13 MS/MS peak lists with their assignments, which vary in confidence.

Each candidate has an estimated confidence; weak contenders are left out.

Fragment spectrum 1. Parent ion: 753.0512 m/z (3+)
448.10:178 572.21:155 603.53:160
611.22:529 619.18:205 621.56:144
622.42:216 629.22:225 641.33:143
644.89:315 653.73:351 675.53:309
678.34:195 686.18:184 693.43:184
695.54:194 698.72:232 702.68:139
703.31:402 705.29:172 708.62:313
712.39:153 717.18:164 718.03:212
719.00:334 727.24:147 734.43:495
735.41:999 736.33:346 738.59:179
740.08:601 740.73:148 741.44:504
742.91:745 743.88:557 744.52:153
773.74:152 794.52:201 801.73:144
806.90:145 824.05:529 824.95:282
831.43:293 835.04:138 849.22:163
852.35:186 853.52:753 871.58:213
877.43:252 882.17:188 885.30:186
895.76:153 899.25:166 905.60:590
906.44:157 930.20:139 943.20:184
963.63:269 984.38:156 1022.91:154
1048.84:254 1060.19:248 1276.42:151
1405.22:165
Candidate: KLPGEVIFEEYVLEYGTDR (confidence 90%)
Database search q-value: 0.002; Protein's organism: Ceratopteris richardii; Neutral mass: 2256.132 Da
Fragment matches:
448.10  y4
572.21  b10 2+
611.22  y5
653.73  b11 2+
703.31  b12 2+
740.08  y6
824.05  b14 2+
853.52  y7
905.60  b15 2+
984.38  b17 2+

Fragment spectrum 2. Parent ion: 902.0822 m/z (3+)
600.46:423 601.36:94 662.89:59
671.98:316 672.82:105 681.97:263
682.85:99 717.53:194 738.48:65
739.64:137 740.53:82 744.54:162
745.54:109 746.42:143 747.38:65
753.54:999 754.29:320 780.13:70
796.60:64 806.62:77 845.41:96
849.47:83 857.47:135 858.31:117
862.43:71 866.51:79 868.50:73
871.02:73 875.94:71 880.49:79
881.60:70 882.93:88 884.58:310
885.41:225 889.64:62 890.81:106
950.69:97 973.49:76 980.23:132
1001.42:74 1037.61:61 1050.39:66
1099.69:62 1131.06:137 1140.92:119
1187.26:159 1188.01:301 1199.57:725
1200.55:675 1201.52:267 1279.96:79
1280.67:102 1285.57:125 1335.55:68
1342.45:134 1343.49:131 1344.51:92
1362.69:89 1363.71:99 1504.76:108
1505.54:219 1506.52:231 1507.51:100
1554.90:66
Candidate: GGRPEFYYDEGAYPEQVDWIGQK (confidence 90%)
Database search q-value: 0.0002; Protein's organism: Ceratopteris richardii; Neutral mass: 2703.225 Da
Fragment matches:
600.46  y10 2+
662.89  b12-H2O 2+
671.98  b12 2+
681.97  y11 2+
717.53  y12 2+
744.54  b13-H2O 2+
746.42  y6
747.38  y6 iso1
753.54  b13 2+
845.41  y7
857.47  b15-H2O 2+
866.51  b15 2+
973.49  y8
980.23  b17 2+
1037.61  b18 2+
1187.26  b20 2+
1199.57  y10
1200.55  y10 iso1
1342.45  b12
1343.49  b12 iso1
1362.69  y11
1505.54  b13
1506.52  b13 iso1

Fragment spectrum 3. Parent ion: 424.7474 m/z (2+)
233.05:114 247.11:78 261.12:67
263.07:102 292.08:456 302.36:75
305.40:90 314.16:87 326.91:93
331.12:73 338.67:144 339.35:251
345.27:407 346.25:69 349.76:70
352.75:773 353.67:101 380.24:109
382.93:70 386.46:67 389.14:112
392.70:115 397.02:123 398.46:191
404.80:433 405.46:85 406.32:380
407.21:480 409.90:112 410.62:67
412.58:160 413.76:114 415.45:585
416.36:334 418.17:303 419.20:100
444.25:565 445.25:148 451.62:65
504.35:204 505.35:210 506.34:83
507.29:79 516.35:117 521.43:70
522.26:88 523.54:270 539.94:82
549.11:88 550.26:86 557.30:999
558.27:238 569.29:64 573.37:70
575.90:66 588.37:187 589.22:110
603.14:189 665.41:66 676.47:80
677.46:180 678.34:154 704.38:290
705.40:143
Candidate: no peptide assigned
Neutral mass: 847.480 Da

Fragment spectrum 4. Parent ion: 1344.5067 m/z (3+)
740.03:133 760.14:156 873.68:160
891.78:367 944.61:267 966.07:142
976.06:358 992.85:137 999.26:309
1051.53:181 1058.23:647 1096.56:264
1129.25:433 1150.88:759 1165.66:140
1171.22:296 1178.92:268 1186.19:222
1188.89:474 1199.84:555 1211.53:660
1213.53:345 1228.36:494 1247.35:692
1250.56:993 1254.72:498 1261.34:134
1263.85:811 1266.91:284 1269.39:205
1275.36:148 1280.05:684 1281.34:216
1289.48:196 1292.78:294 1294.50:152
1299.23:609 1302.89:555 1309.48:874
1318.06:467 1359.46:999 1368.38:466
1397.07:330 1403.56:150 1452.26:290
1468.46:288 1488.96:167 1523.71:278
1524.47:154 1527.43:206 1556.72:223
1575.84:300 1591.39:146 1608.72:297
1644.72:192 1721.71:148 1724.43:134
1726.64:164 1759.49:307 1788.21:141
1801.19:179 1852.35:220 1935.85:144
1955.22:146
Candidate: unassigned
Neutral mass: 4030.498 Da

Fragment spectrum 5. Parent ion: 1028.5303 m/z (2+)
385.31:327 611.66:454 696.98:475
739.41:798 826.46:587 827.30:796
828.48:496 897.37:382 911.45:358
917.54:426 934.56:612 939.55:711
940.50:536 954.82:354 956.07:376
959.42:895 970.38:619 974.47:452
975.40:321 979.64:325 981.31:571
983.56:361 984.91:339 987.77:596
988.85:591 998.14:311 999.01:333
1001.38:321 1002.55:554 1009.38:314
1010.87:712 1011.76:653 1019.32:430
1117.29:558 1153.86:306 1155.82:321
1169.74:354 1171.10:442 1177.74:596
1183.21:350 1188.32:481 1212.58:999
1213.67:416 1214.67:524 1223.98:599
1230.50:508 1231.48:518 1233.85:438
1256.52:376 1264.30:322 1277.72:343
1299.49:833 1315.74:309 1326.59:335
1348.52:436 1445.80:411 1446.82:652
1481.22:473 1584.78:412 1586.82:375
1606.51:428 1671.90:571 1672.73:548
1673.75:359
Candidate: FPQVEENSSVLSKPEPVAV (confidence 95%)
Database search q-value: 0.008; Protein's organism: Ceratopteris richardii; Neutral mass: 2055.046 Da
Fragment matches:
385.31  y4
739.41  y7
826.46  y8
939.55  y9
940.50  y9 iso1
1019.32  precursor-H2O 2+
1212.58  y12
1213.67  y12 iso1
1230.50  b11
1326.59  y13
1445.80  b13
1584.78  y15
1671.90  b15
1672.73  b15 iso1

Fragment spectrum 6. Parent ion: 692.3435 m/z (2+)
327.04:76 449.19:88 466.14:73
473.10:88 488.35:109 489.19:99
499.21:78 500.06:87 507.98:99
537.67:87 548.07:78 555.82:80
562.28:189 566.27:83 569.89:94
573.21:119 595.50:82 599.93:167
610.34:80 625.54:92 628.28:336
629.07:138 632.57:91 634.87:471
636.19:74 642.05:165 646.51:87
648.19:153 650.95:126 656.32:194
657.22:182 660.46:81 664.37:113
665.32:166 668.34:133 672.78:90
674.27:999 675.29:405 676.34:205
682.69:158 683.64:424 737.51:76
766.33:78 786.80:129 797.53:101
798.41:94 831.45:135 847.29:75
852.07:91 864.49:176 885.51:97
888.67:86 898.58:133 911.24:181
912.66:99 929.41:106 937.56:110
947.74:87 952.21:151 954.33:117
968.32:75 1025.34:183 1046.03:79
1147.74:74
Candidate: EVADGTFFDAIAK (confidence 30%); or none of these (confidence 70%)
Neutral mass: 1382.672 Da
Fragment matches:
499.21  y5-H2O
573.21  b6
628.28  y12 2+
664.37  y6
683.64  precursor-H2O 2+
912.66  y8

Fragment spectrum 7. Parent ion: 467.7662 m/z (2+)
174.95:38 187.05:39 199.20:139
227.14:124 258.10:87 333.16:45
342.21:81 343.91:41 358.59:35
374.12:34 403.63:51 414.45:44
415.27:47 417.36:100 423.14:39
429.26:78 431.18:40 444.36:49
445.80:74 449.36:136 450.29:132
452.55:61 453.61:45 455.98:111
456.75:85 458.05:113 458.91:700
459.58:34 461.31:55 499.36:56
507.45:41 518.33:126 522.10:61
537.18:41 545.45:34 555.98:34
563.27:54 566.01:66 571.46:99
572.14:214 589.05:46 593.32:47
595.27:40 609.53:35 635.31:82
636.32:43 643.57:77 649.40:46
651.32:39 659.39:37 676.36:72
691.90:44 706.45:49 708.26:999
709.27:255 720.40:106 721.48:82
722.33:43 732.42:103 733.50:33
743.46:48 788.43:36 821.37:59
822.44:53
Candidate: LIDFLGEK (confidence 98%)
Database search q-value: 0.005; Protein's organism: Ceratopteris richardii; Neutral mass: 933.518 Da
Fragment matches:
199.20  a2
227.14  b2
258.10  y2-H2O
333.16  y3
342.21  b3
429.26  y4-NH3
458.91  precursor-H2O 2+
593.32  y5
659.39  b6
708.26  y6
709.27  y6 iso1
788.43  b7
821.37  y7

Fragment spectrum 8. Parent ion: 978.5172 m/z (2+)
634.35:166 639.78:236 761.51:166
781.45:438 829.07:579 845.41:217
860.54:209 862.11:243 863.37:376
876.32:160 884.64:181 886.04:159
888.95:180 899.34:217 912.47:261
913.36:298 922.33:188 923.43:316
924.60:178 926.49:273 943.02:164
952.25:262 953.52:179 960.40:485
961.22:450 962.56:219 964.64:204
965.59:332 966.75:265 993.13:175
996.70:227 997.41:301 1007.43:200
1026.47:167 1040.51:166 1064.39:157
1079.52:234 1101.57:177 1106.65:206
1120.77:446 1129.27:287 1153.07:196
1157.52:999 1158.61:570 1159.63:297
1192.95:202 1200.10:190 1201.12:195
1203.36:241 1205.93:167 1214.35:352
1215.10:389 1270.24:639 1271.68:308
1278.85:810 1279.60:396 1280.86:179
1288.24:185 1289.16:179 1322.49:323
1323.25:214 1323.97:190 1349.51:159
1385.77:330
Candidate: LGTEGLDLPSILIESDQR (confidence 45%); or none of these (confidence 55%)
Neutral mass: 1955.020 Da
Fragment matches:
1157.52  y10
1158.61  y10 iso1
1322.49  b13
1385.77  y12

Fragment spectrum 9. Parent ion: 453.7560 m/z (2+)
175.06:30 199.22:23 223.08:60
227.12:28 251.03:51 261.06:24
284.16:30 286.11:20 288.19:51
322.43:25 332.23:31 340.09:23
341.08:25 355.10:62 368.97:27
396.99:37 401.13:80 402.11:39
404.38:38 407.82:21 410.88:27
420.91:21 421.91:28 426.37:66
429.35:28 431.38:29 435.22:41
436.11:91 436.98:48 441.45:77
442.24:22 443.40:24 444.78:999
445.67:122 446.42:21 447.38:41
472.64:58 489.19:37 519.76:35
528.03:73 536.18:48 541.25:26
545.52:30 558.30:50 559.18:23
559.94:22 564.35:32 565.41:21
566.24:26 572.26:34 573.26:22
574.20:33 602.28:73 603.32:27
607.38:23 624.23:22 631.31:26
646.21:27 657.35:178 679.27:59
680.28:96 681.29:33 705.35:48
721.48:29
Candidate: no confident match
Neutral mass: 905.497 Da

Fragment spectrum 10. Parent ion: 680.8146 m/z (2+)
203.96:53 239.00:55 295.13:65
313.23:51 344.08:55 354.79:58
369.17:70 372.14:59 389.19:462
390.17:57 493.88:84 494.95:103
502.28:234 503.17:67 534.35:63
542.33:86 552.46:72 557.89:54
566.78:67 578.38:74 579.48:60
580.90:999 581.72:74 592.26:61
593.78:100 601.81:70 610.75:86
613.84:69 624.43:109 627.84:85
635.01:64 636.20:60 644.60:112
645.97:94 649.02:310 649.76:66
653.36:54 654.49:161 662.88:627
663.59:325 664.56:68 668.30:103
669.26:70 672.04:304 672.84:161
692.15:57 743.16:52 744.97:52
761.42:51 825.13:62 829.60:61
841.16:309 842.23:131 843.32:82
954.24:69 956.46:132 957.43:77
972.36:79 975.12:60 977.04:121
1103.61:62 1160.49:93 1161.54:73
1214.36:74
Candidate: EEEQDEVINQK (confidence 70%); or none of these (confidence 30%)
Neutral mass: 1359.615 Da
Fragment matches:
372.14  y3-NH3
389.19  y3
390.17  y3 iso1
502.28  y4
503.17  y4 iso1
672.04  precursor-H2O 2+
743.16  b6-NH3
956.46  y8-NH3
957.43  y8-NH3 iso1
972.36  b8

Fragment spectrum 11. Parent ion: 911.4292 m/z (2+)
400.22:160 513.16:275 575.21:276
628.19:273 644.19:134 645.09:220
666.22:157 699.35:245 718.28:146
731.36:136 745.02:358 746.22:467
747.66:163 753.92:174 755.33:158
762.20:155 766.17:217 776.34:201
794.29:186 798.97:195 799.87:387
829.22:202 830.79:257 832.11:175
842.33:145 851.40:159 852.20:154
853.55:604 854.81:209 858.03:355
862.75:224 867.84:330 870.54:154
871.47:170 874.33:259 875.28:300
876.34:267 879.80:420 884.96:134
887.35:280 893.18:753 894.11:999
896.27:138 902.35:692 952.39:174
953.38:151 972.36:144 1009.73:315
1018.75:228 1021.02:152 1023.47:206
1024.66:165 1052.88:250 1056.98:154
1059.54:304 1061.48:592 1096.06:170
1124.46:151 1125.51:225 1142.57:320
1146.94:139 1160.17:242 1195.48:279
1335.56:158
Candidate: unassigned
Neutral mass: 1820.844 Da

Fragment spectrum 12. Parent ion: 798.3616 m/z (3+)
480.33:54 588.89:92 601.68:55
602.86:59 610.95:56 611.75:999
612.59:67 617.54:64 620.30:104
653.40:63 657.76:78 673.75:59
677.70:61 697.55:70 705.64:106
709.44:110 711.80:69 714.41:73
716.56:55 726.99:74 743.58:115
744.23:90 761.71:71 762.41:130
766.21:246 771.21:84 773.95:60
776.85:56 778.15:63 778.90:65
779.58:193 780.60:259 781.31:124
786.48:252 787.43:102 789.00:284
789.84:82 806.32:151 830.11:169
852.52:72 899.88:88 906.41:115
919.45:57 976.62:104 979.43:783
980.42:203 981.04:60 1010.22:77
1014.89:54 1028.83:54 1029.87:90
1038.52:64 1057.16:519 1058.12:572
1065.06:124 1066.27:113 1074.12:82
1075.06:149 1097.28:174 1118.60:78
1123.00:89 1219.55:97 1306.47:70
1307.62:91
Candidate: unassigned
Neutral mass: 2392.063 Da

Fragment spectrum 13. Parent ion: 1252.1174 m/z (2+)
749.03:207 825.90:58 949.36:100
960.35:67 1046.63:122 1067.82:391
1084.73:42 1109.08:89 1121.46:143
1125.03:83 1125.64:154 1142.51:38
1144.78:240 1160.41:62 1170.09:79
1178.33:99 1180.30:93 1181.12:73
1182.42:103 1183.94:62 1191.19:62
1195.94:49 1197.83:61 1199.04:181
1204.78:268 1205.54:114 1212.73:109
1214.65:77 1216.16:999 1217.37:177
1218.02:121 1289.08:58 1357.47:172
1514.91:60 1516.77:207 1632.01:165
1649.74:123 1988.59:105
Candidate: none found
Neutral mass: 2502.220 Da

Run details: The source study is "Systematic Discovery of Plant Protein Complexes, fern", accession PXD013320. Source species: Ceratopteris richardii. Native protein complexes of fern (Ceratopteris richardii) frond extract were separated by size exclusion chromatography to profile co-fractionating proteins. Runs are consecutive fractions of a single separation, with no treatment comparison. Proteolytic enzyme: trypsin. The instrument used was Orbitrap Fusion. Fragment m/z values are accurate only to about 0.5.